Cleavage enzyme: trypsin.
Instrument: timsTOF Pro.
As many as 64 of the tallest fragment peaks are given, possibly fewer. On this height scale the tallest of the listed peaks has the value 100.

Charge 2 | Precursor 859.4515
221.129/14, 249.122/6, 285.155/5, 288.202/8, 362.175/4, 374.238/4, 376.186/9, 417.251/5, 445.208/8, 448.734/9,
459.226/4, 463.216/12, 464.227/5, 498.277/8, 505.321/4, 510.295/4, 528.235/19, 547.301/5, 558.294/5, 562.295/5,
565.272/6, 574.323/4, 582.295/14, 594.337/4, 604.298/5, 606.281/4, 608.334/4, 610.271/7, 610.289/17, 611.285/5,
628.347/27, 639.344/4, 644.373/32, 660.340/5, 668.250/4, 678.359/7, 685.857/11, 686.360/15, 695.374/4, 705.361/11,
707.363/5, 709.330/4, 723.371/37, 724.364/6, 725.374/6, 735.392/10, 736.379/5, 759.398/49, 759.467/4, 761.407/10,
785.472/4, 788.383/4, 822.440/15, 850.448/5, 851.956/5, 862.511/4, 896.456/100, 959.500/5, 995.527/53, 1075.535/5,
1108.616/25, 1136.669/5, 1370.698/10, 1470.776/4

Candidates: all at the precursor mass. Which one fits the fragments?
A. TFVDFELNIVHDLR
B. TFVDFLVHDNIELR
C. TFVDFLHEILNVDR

B, which is TFVDFLVHDNIELR. b and y ions that find a matching peak: 9 for A, 19 for B and 12 for C.

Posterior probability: 99%
Assigned peaks: 221.129 a(2); 249.122 b(2); 288.202 y(2); 376.186 internal DFL; 417.251 y(3); 445.208 b(4)-H2O; 448.734 y(7)++; 463.216 b(4); 498.277 y(8)++; 582.295 a(5); 610.289 b(5); 628.347 y(10)++; 644.373 y(5); 685.857 y(11)++; 686.360 y(11)++ 13C; 695.374 a(6); 705.361 b(6)-H2O; 723.371 b(6); 735.392 y(12)++; 759.398 y(6); 822.440 b(7); 850.448 parent-H2O++; 896.456 y(7); 959.500 b(8); 995.527 y(8); 1108.616 y(9); 1370.698 y(11)